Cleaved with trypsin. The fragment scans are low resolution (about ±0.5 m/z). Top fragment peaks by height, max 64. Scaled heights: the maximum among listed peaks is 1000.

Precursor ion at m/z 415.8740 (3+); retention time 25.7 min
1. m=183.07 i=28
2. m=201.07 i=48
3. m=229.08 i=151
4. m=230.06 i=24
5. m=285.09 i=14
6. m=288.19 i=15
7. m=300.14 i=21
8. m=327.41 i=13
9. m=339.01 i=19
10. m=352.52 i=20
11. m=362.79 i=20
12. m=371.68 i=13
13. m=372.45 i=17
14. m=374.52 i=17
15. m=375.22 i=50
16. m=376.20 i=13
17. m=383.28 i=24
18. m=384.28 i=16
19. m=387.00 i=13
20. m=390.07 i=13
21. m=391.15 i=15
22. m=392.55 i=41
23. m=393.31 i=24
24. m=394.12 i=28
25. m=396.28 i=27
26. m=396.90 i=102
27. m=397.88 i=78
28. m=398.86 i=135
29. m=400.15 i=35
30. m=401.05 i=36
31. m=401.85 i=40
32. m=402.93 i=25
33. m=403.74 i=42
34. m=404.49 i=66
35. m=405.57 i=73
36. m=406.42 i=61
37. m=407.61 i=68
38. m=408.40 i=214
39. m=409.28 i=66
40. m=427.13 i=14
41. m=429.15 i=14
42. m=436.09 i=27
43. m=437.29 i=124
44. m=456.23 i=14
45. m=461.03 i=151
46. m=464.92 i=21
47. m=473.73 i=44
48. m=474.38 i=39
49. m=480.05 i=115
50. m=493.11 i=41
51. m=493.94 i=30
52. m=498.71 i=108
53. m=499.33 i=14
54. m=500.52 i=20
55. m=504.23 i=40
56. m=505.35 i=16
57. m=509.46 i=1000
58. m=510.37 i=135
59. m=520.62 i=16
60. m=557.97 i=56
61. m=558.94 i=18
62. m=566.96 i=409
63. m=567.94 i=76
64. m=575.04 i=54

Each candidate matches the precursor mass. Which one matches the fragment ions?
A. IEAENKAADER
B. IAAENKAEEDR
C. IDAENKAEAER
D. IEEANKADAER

It is C, IDAENKAEAER.

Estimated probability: 99%
Matched peaks: a2 201.07, b2 229.08, b3 300.14, y3 375.22, y3 M+1 376.20, y4 504.23, y4 M+1 505.35, y9++ 509.46, y10++ 566.96